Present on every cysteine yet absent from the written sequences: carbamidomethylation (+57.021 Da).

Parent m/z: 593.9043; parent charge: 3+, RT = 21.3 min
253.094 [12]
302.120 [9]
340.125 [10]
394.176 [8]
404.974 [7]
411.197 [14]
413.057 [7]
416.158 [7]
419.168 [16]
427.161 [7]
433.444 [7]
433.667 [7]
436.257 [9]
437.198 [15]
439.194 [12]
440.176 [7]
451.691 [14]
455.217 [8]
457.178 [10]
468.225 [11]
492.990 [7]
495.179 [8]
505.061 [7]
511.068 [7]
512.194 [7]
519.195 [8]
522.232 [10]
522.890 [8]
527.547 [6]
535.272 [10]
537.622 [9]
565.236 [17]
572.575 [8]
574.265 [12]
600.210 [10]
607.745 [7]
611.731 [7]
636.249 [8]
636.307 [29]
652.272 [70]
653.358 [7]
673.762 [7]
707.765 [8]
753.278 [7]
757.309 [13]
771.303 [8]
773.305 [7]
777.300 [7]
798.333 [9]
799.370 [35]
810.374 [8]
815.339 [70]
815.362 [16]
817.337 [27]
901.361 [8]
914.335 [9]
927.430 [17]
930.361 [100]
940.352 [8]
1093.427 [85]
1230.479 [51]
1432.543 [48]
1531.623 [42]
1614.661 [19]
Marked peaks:
y7: 930.36
y8: 1093.43
y5: 652.27
y6: 815.34
y9: 1230.48
y11: 1432.54
y12: 1531.62
y4: 565.24
y3-NH3: 419.17
y12-H2O^2+: 757.31
internal-DH: 253.09
internal-VSDH: 439.19
internal-SDH: 340.13
y7-NH3^2+: 457.18
y11-H2O^2+: 707.77
internal-DHY: 416.16
Shortlist:
1. TM(ox)VSDHYDYSECTR - secure, 99%
PTMs: oxidation on M2
Molecular formula: C72H106N20O29S2
Calculated monoisotopic mass: 1778.6876 Da
Intensity explained: 54%
Cleavages seen: 8 of 13
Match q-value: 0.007
Protein: Complement component C7 (c7a, A0A8C9X028)
Measured neutral mass: 1778.691 Da
Order not shown by the fragments: T1-M2, S4-D5, E11-R14

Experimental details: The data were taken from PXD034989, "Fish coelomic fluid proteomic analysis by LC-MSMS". The sample was digested using trypsin. Analysis was carried out on timsTOF Pro.